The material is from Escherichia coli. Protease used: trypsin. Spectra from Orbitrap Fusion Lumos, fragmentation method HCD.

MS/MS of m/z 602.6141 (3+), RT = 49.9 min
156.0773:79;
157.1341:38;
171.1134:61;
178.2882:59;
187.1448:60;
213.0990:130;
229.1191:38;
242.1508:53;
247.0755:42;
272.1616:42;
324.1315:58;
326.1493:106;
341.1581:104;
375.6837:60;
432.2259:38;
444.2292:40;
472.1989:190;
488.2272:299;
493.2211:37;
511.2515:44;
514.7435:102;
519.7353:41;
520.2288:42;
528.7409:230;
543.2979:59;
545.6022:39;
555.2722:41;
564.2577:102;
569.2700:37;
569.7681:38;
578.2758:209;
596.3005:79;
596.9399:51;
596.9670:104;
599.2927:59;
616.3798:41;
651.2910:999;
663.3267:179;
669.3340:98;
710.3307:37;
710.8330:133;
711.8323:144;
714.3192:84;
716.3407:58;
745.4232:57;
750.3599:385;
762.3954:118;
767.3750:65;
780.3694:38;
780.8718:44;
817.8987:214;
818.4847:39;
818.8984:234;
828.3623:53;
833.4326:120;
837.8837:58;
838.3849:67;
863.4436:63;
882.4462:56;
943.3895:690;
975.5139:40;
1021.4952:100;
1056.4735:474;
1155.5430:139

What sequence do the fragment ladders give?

The precursor ion (m/z 602.6141, charge 3+) has a neutral mass of 1804.820 Da.

With water plus a proton (19.018) as the starting point, the y ladder from the C-terminus reads:
y1 156.0773: +137.0595 = H
y2 213.0990: +57.0217 = G
y3 341.1581: +128.0591 = Q
y4 488.2272: +147.0691 = F
y5 651.2910: +163.0638 = Y
y6 750.3599: +99.0689 = V
y7 863.4436: +113.0837 = L/I
Whole peptide (MH+) minus the last y ion: 942.38 = a gap that this step does not resolve

Start at 1.007 (a proton) and follow the b series from the N-terminus:
b(n) 599.2927: +598.2854 = a gap that this step does not resolve
b(n) 714.3192: +115.0265 = D
b(n) 828.3623: +114.0431 = a mass that would fit N, or G + G
b(n) 943.3895: +115.0272 = D
b(n) 1056.4735: +113.0840 = L/I
b(n) 1155.5430: +99.0695 = V

What the steps support is <598.2854>D<114.0431>DLVYFQGH; they leave the rest open. Each L may be isoleucine.

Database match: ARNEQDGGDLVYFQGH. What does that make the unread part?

- ARNEQ: calculated 598.282, observed 598.2854
- GG: calculated 114.043, observed 114.0431
Its calculated mass is 1804.813 Da, and the precursor gives 1804.820.

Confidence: very high, 99%
Peaks accounted for: 156.0773 y1, 213.0990 y2, 341.1581 y3, 488.2272 y4, 651.2910 y5, 326.1493 y5 2+, 750.3599 y6, 375.6837 y6 2+, 863.4436 y7, 432.2259 y7 2+, 599.2927 b5, 714.3192 b6, 828.3623 b8, 943.3895 b9, 472.1989 b9 2+, 1056.4735 b10, 528.7409 b10 2+, 1155.5430 b11, 578.2758 b11 2+, 324.1315 y3-NH3, 519.7353 b10-H2O 2+, 520.2288 b10-NH3 2+, 569.2700 b11-H2O 2+, 596.9399 p-NH3 3+, 229.1191 internal DL, 569.7681 b11-H2O 2+ isotope